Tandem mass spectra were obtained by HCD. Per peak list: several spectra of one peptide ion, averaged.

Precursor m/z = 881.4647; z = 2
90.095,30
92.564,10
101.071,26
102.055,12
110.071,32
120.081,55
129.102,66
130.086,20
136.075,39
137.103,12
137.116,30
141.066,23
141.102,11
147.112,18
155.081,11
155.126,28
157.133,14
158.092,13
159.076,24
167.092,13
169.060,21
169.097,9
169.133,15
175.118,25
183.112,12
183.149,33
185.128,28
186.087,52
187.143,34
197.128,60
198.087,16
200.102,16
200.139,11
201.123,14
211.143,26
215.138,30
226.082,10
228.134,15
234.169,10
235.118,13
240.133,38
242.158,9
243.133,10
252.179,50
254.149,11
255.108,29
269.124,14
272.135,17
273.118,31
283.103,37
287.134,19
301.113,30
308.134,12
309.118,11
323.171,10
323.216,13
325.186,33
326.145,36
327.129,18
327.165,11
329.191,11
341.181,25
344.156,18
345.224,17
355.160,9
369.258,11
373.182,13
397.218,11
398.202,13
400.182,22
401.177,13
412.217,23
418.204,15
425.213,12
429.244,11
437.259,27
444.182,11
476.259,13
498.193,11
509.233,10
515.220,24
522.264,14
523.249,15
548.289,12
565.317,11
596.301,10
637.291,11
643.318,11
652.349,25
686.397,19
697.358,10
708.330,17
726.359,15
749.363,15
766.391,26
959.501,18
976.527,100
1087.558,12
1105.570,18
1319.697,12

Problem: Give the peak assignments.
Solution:
155.126: y1
252.179: y2
323.216: y3
437.259: y4
565.317: y5
652.349: y6
766.391: y7
976.527: y9
1105.570: y10
1319.697: y12
186.087: b2
287.134: b3
344.156: b4
137.116: y1-H2O
234.169: y2-H2O
548.289: y5-NH3
749.363: y7-NH3
959.501: y9-NH3
1087.558: y10-H2O
169.060: b2-NH3
269.124: b3-H2O
326.145: b4-H2O
327.129: b4-NH3
425.213: b5-H2O
158.092: a2
255.108: internal NTG-H2O
273.118: internal NTG
325.186: internal PIN
401.177: internal SQNA
412.217: internal PINS
444.182: internal NSQN
101.071: Imm-Q
102.055: Imm-E

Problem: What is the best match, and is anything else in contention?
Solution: {"ANTGVTLEPINSQNAPK(+8)": "99%"}